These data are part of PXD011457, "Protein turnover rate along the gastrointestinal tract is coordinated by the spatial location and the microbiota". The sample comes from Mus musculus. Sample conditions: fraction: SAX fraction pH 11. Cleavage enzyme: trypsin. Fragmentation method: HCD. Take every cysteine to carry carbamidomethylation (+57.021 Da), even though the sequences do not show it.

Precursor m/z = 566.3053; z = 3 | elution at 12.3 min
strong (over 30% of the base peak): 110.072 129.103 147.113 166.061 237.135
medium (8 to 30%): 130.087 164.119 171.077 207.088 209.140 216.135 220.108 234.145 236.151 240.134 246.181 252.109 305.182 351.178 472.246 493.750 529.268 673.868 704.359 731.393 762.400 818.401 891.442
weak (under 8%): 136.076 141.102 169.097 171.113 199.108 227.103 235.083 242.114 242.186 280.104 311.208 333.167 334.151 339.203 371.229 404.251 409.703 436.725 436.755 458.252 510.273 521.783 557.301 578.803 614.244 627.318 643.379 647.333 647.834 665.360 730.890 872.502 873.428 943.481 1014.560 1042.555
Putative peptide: VHNPAGNRHAPAAVASK [90%]
Mods: none
Monoisotopic mass: 1695.8917 Da
Intensity explained: 61%
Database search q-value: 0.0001
From protein: Testin (Tes, Q921W7)
Location: 205-221
Taxon: Mus musculus
Residues whose order the peaks leave open: V1-H2, P4-A10, P11-A13
Peaks accounted for:
- H immonium, 110.072
- y1-H2O+, 129.103
- y1-NH3+, 130.087
- internal PA-CO, 141.102
- y1+, 147.113
- internal PA, 169.097
- internal AV, 171.113
- a2+, 209.140
- y2-H2O+, 216.135
- y2+, 234.145
- b2+, 237.135
- internal APA, 240.134
- internal HN, 252.109
- y3+, 305.182
- b3-H2O+, 333.167
- b3-NH3+, 334.151
- internal PAAV, 339.203
- b3+, 351.178
- y4+, 404.251
- y7+, 643.379
- b13++, 647.333
- b13++ isotope, 647.834
- y14-NH3++, 665.360
- y14++, 673.868
- y15++, 730.890
- y15++ isotope, 731.393